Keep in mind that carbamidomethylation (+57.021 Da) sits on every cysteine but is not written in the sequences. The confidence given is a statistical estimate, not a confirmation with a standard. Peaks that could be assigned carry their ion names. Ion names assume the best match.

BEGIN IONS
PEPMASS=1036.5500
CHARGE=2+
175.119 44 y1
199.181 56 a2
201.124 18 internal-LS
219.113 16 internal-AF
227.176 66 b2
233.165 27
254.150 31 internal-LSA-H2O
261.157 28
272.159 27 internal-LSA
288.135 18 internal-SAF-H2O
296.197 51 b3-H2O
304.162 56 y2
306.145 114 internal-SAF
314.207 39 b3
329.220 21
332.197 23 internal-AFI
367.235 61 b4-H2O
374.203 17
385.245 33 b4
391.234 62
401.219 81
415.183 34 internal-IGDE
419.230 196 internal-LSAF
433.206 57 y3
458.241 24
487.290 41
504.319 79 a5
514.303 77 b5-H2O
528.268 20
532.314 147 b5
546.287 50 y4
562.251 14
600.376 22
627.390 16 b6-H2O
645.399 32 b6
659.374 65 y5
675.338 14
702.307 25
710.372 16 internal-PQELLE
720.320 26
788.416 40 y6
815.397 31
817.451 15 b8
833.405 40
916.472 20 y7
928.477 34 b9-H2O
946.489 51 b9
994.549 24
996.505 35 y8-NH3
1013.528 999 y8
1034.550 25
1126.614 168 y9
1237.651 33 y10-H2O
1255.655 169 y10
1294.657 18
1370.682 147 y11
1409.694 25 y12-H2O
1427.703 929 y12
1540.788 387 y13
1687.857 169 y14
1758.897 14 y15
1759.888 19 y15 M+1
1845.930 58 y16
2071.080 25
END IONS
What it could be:
  ILSAFIGDEIPQELLEER - high
Calculated monoisotopic mass: 2071.0837 Da
Backbone bonds with an ion: 16 of 17
Precursor neutral mass: 2071.085 Da

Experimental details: Sample origin: Enterobacter cloacae. Sample details: strain: ATCC 23355; material: cell lysate; extract: streptavidin enrichment of click-labelled proteins. The proteins underwent trypsin digestion. MS used: Q Exactive Plus. Fragment m/z values are singly charged equivalents where a charge could be assigned, and as recorded otherwise.